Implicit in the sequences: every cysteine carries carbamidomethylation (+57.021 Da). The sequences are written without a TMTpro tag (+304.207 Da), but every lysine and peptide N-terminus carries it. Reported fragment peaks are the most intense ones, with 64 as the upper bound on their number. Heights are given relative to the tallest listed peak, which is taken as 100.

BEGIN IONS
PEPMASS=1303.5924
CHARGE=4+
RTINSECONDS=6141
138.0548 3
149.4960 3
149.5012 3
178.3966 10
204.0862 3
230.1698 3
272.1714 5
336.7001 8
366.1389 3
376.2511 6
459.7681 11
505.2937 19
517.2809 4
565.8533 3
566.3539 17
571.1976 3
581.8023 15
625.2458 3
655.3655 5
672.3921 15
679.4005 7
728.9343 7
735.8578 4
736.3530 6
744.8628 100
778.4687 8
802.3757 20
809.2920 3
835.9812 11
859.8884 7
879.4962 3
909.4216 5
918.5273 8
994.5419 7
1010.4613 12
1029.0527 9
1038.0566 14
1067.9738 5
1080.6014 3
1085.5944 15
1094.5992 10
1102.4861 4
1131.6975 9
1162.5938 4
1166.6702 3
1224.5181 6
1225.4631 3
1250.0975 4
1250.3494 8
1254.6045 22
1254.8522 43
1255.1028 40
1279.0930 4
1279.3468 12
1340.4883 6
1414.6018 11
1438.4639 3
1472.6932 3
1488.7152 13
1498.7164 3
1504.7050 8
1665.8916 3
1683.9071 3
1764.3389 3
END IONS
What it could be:
1. AEPPKPEVVDSTESIPVS(ph)DEDS(ph)DAMVDDPNDEDFVPFRPR - 0.70
2. AEPPKPEVVDSTES(ph)IPVSDEDS(ph)DAMVDDPNDEDFVPFRPR - 0.25
Localization is not certain.
Source protein: Zinc finger MYM-type protein 3 (ZMYM3, Q14202); Residues: 246-285; Precursor neutral mass: 5210.340 Da
Peaks accounted for, assuming the first: 272.1714: y2+, 672.3921: y5+, 336.7001: y5++, 918.5273: y7+, 459.7681: y7++, 517.2809: y8++, 1162.5938: y9+, 581.8023: y9++, 1488.7152: y12+, 744.8628: y12++, 802.3757: y13++, 859.8884: y14++, 909.4216: y15++, 1010.4613: y17++, 1067.9738: y18++, 376.2511: b1+, 505.2937: b2+, 1131.6975: b5+, 566.3539: b5++, 679.4005: b7++, 728.9343: b8++, 778.4687: b9++, 835.9812: b10++, 879.4962: b11++, 994.5419: b13++, 1038.0566: b14++, 1094.5992: b15++, 655.3655: y5-NH3+, 735.8578: y12-H2O++, 736.3530: y12-NH3++, 1102.4861: y19-H3PO4++, 1224.5181: y21-H3PO4++, 1029.0527: b14-H2O++, 1085.5944: b15-H2O++, 1279.0930: prec-H3PO4++++, 571.1976: internal PNDED, 1279.3468: prec-H3PO4++++ isotope

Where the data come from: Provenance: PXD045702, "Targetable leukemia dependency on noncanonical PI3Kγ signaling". The sample is from Homo sapiens. Recorded for this sample: extract: phosphopeptide enrichment (Fe-NTA). Protease for the digest: trypsin. MS/MS on Orbitrap Fusion Lumos, fragmentation by HCD.